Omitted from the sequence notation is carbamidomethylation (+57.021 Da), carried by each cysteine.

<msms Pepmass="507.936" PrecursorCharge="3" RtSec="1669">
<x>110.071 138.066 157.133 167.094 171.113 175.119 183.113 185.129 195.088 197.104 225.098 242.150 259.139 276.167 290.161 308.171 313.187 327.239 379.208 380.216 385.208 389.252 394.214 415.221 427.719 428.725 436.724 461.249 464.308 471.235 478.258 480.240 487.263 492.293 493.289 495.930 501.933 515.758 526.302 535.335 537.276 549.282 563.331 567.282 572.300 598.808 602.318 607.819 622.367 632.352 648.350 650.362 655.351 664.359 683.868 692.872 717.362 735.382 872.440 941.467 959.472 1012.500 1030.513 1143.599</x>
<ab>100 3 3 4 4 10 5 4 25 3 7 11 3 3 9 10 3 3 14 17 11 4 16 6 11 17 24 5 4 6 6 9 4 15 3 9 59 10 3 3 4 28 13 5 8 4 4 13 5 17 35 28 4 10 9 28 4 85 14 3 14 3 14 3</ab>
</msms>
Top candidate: HGLAIASHSVCLTR
Match probability: 99%
Mods: only the fixed ones | Molecular formula: C64H108N22O19S | Calculated monoisotopic mass: 1520.7882 Da | Explained intensity: 91% | Neutral mass: 1520.786 Da
Explained peaks:
immonium H	110.07
internal LA-28	157.13
a2	167.09
internal GL	171.11
y1	175.12
internal LA	185.13
b2	195.09
internal SH-28	197.10
internal SH	225.10
internal GLA	242.15
y2-17	259.14
y2	276.17
b3-18	290.16
b3	308.17
b4	379.21
b8-18^2+	385.21
y3	389.25
b8^2+	394.21
y7-18^2+	427.72
b9-18^2+	428.73
y7^2+	436.72
y8-18^2+	471.24
b10-18^2+	478.26
y8^2+	480.24
b10^2+	487.26
b5	492.29
precursor-18^3+	501.93
y9^2+	515.76
a6	535.34
y4	549.28
b6	563.33
b11^2+	567.28
y10^2+	572.30
y11-18^2+	598.81
y11^2+	607.82
a7	622.37
b7-18	632.35
y5	648.35
b7	650.36
y12-18^2+	655.35
y12^2+	664.36
y13-18^2+	683.87
y13^2+	692.87
y6	735.38
y7	872.44
y8-18	941.47
y8	959.47
y9-18	1012.50
y9	1030.51
y10	1143.60

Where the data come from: Sample conditions: run type: standard. Peptide fragmentation: HCD. Source: synthetic peptides.